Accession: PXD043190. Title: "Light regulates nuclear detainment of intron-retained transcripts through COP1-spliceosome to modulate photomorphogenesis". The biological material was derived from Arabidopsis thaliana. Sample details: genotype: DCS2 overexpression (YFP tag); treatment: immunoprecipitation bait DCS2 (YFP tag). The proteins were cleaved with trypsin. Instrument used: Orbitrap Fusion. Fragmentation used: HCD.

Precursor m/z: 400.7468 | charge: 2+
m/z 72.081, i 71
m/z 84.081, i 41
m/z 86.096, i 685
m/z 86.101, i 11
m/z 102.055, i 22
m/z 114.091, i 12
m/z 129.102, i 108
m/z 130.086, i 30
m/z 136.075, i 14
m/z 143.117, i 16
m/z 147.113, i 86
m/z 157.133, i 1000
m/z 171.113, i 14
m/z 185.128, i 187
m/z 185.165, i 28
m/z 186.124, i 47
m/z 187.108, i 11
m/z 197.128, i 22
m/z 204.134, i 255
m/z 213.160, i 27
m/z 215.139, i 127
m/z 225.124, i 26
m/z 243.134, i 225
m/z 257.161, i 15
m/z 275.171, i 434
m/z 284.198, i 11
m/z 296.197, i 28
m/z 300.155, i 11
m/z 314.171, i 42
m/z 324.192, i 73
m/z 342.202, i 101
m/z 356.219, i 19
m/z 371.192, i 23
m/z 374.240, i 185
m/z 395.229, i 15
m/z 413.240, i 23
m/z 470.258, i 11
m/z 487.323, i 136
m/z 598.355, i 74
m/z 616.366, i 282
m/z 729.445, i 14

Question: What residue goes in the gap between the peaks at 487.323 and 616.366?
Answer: The gap equals 129.043 and corresponds to glutamate (E), which has a residue mass of 129.043.

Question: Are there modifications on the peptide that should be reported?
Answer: No, nothing to report.

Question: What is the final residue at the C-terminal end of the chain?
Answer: Lysine, i.e. K.

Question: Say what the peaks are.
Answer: 147.11 (y(1) +K); 204.13 (y(2) +G); 275.17 (y(3) +A); 374.24 (y(4) +V); 487.32 (y(5) +L); 616.37 (y(6) +E); 729.45 (y(7) +I); 185.13 (b(2) +AI); 314.17 (b(3) +E); 129.10 (y(1)-H2O); 130.09 (y(1)-NH3); 186.12 (y(2)-H2O); 187.11 (y(2)-NH3); 257.16 (y(3)-H2O); 598.36 (y(6)-H2O); 356.22 (y(7)-H2O++); 157.13 (a(2)); 143.12 (internal VA-CO); 171.11 (internal VA); 185.17 (internal LV-CO); 213.16 (internal LV); 215.14 (internal IE-CO); 225.12 (internal IE-H2O); 243.13 (internal IE); 284.20 (internal LVA); 324.19 (internal ELV-H2O); 342.20 (internal ELV); 413.24 (internal ELVA); 72.08 (Imm-V); 84.08 (Imm-K-NH3); 86.10 (Imm-L/I); 102.06 (Imm-E)

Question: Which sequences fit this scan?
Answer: AIELVAGK (secure)

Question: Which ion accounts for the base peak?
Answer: For m/z 157.133, the assignment is a(2): the first 2 residues (AI), charge 1+, minus CO.